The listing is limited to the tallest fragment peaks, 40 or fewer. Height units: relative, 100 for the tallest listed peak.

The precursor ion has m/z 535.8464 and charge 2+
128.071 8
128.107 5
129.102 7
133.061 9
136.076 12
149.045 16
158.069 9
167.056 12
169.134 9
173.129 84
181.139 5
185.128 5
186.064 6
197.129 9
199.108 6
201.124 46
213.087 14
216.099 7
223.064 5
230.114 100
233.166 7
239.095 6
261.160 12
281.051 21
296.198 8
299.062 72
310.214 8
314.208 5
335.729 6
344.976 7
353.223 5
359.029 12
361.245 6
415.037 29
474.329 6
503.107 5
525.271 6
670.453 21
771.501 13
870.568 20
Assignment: TVVTPVILTK, secure, 99%
Monoisotopic mass: 1069.6747 Da; Explained intensity: 33%; Taxon: Homo sapiens; Observed mass: 1069.678 Da; Order not fixed by the main ion series: T1-V2, P5-V6, L8-K10
Assignments: y_1-H2O (129.10) | a_2 (173.13) | b_2 (201.12) | internal-PVI (310.21) | y_6 2+ (335.73) | y_3 (361.25) | y_4 (474.33) | y_6 (670.45) | y_7 (771.50) | y_8 (870.57)

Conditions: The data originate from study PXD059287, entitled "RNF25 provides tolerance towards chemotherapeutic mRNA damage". Sampled organism(s): Homo sapiens. Recorded for this sample: strain: HAP1; material: cells; dose: 5 µM; time: 4 hours; extract: diGly (ubiquitin remnant) peptide enrichment. Enzymatic digestion was performed using trypsin. Instrument and fragmentation method: Q Exactive Plus, HCD.